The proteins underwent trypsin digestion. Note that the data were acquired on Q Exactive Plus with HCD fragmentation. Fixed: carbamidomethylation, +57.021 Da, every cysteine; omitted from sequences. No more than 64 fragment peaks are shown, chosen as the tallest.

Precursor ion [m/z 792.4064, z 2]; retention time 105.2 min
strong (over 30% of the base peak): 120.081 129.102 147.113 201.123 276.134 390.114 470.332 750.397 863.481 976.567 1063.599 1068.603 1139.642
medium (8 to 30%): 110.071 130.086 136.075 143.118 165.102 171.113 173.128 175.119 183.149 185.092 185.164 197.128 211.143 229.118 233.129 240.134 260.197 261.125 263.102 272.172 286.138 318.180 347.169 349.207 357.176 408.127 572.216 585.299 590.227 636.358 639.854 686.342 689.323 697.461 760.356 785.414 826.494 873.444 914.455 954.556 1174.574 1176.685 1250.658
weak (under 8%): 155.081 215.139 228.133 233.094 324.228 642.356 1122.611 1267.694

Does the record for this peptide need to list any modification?
Yes. To report: oxidation on M3.

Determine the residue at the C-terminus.
Lysine, written K.

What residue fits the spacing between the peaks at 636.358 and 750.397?
For a gap of 114.039, the match is asparagine (N), with residue mass 114.043.

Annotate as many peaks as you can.
y(1)-H2O = 129.102 | y(1)-NH3 = 130.086 | y(1) = 147.113 | a(2) = 233.094 | y(3) = 349.207 | b(3)-H2O = 390.114 | b(3) = 408.127 | b(5)-H2O = 590.227 | y(6) = 636.358 | y(7) = 750.397 | y(8) = 863.481 | y(9) = 976.567 | y(10) = 1063.599 | y(11) = 1176.685

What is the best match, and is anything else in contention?
EMM[Oxidation]LSIINSSITTK [0.90]; or EM[Oxidation]MLSIINSSITTK [0.05]